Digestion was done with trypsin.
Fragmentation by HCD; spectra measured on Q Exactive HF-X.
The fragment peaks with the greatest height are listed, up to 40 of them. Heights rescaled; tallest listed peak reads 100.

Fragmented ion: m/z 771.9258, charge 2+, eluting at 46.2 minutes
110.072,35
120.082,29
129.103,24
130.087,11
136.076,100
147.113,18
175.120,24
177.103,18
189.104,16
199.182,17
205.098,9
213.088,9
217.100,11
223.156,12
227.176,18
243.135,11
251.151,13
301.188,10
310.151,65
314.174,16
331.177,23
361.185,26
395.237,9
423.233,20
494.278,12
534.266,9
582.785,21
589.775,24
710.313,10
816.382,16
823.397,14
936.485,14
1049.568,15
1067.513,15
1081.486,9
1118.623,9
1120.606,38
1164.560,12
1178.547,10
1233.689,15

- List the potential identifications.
  TAHIALLLYADGER
Certainty: 0.99

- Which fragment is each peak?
  immonium H: 110.072
immonium Y: 136.076
y1: 175.120
int LL-CO: 199.182
int HI-CO: 223.156
int LL: 227.176
int HI: 251.151
b3: 310.151
y3: 361.185
b4: 423.233
b5: 494.278
y6: 710.313
y7: 823.397
y8: 936.485
y9: 1049.568
y10: 1120.606
y11: 1233.689

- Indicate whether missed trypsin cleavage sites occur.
  Missed cleavages: none.